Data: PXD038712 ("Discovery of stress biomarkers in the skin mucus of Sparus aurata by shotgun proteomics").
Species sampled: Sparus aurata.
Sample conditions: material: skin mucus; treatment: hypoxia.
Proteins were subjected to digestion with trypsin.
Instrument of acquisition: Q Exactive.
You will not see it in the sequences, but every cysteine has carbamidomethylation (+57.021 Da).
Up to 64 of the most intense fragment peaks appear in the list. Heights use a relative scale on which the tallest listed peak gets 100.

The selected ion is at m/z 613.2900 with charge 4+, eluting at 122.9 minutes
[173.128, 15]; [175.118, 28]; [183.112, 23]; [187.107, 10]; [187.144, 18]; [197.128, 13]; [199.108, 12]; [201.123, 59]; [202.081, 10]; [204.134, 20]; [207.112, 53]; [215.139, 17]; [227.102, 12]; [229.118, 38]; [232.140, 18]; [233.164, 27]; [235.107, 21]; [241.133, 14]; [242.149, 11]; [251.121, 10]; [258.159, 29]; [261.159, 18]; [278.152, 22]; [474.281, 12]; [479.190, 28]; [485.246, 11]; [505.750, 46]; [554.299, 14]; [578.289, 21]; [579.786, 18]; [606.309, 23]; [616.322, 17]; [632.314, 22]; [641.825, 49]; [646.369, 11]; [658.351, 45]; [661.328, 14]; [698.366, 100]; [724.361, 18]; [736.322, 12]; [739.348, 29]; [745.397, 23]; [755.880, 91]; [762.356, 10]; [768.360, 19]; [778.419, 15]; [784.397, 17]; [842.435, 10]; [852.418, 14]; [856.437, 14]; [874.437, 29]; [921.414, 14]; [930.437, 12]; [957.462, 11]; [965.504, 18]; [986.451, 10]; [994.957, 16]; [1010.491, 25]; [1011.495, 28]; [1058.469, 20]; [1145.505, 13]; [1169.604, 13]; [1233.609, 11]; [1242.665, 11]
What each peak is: 204.13 = y2, 485.25 = y5, 632.31 = y6, 745.40 = y7, 874.44 = y8, 1011.50 = y9, 579.79 = y10++, 930.44 = y16++, 994.96 = y17++, 739.35 = y20+++, 768.36 = y21+++, 235.11 = b2, 187.11 = y2-NH3, 856.44 = y8-H2O, 986.45 = y17-NH3++, 207.11 = a2, 202.08 = int. SGG
Proposed sequence: FSGGLEDVSREDFHELFSGHGK (prob. 0.99)
Modified residues: none
Elemental formula: C108H156N30O36
Precursor mass error: +0.4 ppm
Cleavages seen: 11 of 21
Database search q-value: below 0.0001
From protein: Small RNA binding exonuclease protection factor La (SSB, A0A671YSQ5)
Position in protein: 236-257